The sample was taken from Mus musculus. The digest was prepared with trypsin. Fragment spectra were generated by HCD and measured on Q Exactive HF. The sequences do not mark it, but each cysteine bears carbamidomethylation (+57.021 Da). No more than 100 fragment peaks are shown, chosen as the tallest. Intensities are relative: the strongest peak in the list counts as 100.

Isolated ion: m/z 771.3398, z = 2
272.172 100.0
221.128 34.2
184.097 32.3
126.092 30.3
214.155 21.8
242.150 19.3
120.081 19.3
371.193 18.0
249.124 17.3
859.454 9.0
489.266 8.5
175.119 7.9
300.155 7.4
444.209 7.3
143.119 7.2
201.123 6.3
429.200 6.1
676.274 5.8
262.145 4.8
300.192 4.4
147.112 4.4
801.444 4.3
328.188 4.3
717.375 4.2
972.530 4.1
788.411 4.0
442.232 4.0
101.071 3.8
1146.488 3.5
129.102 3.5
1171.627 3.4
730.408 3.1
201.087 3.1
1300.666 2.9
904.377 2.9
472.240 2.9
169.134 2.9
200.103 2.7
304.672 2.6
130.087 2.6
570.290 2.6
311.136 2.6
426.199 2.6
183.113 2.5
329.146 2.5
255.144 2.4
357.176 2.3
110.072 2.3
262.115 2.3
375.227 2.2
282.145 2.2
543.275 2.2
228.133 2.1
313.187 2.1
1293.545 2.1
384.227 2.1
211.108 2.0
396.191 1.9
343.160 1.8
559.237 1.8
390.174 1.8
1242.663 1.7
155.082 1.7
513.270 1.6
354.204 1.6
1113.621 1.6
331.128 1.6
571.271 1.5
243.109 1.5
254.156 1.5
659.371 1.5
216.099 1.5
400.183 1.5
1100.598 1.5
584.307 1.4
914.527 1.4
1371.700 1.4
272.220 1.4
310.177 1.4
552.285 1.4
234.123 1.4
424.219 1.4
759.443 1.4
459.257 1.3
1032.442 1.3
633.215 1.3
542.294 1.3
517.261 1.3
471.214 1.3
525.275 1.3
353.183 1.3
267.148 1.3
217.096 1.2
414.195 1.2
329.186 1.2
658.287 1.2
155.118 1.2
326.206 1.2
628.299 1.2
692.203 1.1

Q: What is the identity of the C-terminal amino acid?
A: Arginine [R].

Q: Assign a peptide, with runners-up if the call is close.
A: TFFNQK(succ)CEDPR
P(correct): 0.99

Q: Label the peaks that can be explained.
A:
101.07 → Q immonium
120.08 → F immonium
175.12 → y1
221.13 → a2
249.12 → b2
255.14 → y2-NH3
272.17 → y2
396.19 → b3
633.22 → internal K(succ)CED
676.27 → y5
904.38 → y6
1032.44 → y7
1146.49 → y8
1293.55 → y9

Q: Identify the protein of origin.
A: Ubiquinol-cytochrome c reductase complex assembly factor 1 (Uqcc1, Q9CWU6), residues 229 to 239.